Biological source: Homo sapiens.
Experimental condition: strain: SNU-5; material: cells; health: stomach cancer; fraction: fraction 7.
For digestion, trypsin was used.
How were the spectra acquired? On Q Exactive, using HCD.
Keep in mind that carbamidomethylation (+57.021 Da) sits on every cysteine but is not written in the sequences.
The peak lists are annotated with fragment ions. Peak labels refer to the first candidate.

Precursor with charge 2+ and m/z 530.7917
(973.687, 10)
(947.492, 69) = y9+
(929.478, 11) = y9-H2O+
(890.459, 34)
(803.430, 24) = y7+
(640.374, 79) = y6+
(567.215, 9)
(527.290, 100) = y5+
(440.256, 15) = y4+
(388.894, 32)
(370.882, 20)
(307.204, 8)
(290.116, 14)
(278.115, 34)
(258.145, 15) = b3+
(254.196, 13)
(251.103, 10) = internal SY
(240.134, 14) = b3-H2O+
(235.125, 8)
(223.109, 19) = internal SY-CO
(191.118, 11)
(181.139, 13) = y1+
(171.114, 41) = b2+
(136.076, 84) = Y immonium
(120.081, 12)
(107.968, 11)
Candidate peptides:
- IGSYLSASTR[+6.0201], probability 99%
Elemental formula: C39[13C]6H75N13O16; Theoretical neutral mass: 1059.5656 Da; Error: +3.1 ppm; Bonds covered: 7 of 9; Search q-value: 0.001; Protein match: N-terminal kinase-like protein (SCYL1, Q96KG9); Precursor neutral mass: 1059.569 Da; Order not shown by the fragments: A7-T9